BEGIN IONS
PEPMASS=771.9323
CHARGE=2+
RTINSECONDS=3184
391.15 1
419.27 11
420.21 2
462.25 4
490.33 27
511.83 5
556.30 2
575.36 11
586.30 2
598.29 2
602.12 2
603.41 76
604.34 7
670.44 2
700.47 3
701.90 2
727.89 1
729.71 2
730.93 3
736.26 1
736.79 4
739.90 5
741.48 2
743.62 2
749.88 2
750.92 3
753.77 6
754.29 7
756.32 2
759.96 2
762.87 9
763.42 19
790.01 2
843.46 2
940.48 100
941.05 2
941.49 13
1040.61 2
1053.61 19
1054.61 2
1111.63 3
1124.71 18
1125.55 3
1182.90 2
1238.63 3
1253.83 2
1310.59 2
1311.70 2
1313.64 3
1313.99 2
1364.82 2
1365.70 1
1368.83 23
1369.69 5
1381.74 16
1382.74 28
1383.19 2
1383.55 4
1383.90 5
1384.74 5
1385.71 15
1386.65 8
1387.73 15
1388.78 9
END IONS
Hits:
1. [TMTpro]-NALPAPTAAAADR (high)
Modified residues: a TMTpro tag on the N-terminus
Error: +0.9 ppm
Matched intensity: 60%
Cleavages seen: 7 of 12
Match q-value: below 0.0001
Source protein: Siderophore biosynthesis non-ribosomal peptide synthetase modules, Bacillibactin synthetase component F (KY5_0303c, A0A291Q0R2)
Taxon: Streptomyces formicae
Peaks accounted for:
* 419.27 = b1
* 420.21 = b1 isotope
* 490.33 = b2
* 556.30 = y6-H2O
* 575.36 = a3
* 586.30 = b3-NH3
* 603.41 = b3
* 604.34 = b3 isotope
* 700.47 = b4
* 762.87 = precursor-H2O++
* 843.46 = y9
* 940.48 = y10
* 1040.61 = b8
* 1053.61 = y11
* 1054.61 = y11 isotope
* 1111.63 = b9
* 1124.71 = y12
* 1125.55 = y12 isotope
* 1368.83 = b12
* 1369.69 = b12 isotope

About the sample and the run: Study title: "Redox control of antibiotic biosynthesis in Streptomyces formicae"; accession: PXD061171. The sample material stems from Streptomyces formicae. Conditions of this sample: material: whole-cell biomass; medium: SFM agar; time: 5 days growth. For digestion, trypsin was used. MS instrument: Orbitrap Eclipse | fragmentation: CID. MS2 resolution: low (0.5 m/z tolerance).